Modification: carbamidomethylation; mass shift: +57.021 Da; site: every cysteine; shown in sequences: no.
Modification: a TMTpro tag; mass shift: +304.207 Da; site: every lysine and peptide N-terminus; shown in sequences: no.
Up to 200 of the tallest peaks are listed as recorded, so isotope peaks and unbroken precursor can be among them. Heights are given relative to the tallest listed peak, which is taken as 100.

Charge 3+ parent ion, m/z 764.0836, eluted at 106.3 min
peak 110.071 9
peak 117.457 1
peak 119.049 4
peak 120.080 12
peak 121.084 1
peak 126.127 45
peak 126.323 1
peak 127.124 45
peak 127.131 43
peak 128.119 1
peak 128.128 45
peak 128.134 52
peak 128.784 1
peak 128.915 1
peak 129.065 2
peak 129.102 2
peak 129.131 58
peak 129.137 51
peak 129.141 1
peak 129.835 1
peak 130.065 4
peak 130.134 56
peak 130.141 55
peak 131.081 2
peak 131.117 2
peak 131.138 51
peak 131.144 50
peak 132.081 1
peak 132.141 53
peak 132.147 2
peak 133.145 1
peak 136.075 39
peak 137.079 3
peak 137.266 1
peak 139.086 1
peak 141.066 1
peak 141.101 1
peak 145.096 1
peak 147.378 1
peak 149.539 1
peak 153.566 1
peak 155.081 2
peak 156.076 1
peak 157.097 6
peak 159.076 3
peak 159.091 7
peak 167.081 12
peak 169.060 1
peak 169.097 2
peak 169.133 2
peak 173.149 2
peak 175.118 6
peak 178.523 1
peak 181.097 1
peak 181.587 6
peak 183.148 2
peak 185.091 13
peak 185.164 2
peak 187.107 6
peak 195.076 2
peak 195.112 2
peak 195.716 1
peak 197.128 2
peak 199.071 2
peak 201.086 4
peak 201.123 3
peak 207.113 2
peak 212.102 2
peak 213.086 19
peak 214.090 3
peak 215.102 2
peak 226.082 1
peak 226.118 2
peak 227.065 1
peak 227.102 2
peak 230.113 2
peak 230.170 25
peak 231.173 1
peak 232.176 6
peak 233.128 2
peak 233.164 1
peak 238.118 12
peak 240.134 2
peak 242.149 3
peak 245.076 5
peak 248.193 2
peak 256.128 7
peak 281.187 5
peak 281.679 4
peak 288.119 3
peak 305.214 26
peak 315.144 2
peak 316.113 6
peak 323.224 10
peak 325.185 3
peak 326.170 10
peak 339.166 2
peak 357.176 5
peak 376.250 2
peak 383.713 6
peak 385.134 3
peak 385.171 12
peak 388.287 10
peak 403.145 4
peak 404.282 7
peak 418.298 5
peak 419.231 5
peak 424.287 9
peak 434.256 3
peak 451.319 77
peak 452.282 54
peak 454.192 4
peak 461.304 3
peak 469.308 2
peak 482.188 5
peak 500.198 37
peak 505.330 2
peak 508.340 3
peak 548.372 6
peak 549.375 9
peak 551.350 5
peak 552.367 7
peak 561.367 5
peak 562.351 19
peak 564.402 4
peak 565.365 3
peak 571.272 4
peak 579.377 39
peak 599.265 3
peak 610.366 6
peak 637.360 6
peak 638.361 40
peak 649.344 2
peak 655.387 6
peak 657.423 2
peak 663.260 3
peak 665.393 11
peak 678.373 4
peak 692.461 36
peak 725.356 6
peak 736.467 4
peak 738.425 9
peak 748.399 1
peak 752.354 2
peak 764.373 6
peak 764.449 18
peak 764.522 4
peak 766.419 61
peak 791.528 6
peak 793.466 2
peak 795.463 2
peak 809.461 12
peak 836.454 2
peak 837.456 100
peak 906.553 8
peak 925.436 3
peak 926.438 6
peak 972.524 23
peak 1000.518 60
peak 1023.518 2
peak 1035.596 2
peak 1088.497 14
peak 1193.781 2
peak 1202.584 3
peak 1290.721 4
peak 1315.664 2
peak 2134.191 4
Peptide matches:
- FWQAYPSAEDVLQK (secure)
PTMs: only the fixed ones
Formula: C95[13C]14H162N20[15N]4O29
Matched intensity: 78%
Bond coverage: 11 of 13
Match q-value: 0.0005
Species: Mus musculus
Stretches of unproven order: P6-A8
Peaks accounted for: 451.319 y1 +K; 579.377 y2 +Q; 692.461 y3 +L; 791.528 y4 +V; 906.553 y5 +D; 1035.596 y6 +E; 1290.721 y9 +PSA; 452.282 b1 +F; 638.361 b2 +W; 766.419 b3 +Q; 837.456 b4 +A; 1000.518 b5 +Y; 561.367 y2-H2O; 562.351 y2-NH3; 281.679 y2-NH3^2; 424.287 a1; 610.366 a2; 738.425 a3; 809.461 a4; 972.524 a5; 131.081 SA-CO internal; 141.066 SA-H2O internal; 157.097 PS-CO internal; 159.076 SA internal; 167.081 PS-H2O internal; 185.091 PS internal; 187.107 DV-CO internal; 201.086 AE internal; 215.102 DV internal; 227.065 ED-H2O internal; 238.118 PSA-H2O internal; 242.149 LQ internal; 245.076 ED internal; 256.128 PSA internal; 288.119 SAE internal; 315.144 WQ internal; 316.113 AED internal; 385.171 PSAE internal; 403.145 SAED internal; 500.198 PSAED internal; 599.265 PSAEDV internal; 120.080 imm F; 136.075 imm Y; 159.091 imm W; 305.214 intact tag; 126.127 reporter; 127.124 reporter; 127.131 reporter; 128.128 reporter; 128.134 reporter; 129.131 reporter; 129.137 reporter; 129.141 reporter; 130.134 reporter; 130.141 reporter; 131.138 reporter; 131.144 reporter; 132.141 reporter; 132.147 reporter; 133.145 reporter; 121.084 imm F 13C; 137.079 imm Y 13C

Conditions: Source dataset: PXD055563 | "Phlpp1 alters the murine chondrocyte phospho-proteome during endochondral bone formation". The biological source of the sample is Mus musculus. Recorded for this sample: material: chondrocytes; extract: total protein (unenriched); fraction: 02. The digest was prepared with trypsin. Acquisition instrument: Orbitrap Fusion Lumos.